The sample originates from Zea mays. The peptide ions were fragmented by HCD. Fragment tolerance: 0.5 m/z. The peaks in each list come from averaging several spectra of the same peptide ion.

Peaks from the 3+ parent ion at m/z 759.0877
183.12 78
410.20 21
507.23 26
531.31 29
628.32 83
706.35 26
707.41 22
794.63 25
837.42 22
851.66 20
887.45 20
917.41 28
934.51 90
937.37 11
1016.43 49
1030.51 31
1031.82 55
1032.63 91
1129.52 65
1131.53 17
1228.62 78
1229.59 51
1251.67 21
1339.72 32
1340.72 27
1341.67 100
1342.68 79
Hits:
1) LVVDFLAEHFGLPLPPPSQAK: fairly high, 90%
Modified residues: none
Calculated mass: 2274.2412 Da
Share of listed intensity explained: 53%
Fragment assignments:
m/z 837.42: y8
m/z 934.51: y9
m/z 1251.67: y12
m/z 794.63: y15++
m/z 851.66: y16++
m/z 1031.82: y19++
m/z 887.45: b8
m/z 1228.62: b11
m/z 1341.67: b12
m/z 706.35: y7-H2O
m/z 917.41: y9-NH3
m/z 410.20: b4-NH3 or y8-H2O++
m/z 1229.59: b11 isotope
m/z 1342.68: b12 isotope